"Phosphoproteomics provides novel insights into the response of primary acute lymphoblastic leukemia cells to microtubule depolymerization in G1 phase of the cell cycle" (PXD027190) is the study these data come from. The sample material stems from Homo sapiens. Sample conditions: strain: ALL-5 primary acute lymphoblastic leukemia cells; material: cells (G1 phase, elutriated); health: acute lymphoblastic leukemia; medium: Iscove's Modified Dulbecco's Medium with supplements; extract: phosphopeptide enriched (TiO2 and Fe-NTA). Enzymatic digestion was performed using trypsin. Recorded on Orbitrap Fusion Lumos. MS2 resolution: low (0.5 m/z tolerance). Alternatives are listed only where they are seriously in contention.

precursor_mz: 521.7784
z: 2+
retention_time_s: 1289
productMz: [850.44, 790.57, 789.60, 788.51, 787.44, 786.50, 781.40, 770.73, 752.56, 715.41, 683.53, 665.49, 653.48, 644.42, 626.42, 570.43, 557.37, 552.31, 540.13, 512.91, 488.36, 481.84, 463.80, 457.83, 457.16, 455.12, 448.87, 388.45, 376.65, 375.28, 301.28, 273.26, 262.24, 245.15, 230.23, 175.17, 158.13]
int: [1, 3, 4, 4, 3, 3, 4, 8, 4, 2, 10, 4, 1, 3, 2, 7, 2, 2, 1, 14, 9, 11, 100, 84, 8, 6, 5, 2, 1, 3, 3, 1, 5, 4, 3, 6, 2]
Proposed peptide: (tmt)-ASS(ph)LLSR - probable, 95%
Formula: C38[13C]4H77N11[15N]O16P
Calculated monoisotopic mass: 1041.5423 Da
Cleavages seen: 5 of 6
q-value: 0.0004
Peak annotations:
* 158.13 = y1-NH3+
* 175.17 = y1+
* 245.15 = y2-NH3+
* 262.24 = y2+
* 273.26 = a1+
* 301.28 = b1+
* 375.28 = y3+
* 457.16 = b3-H3PO4+
* 488.36 = y4+
* 512.91 = prec-H2O++
* 557.37 = y5-H3PO4+
* 570.43 = b4-H3PO4+
* 644.42 = y6-H3PO4+
* 683.53 = b5-H3PO4+
* 781.40 = b5+
* 850.44 = b6-H2O+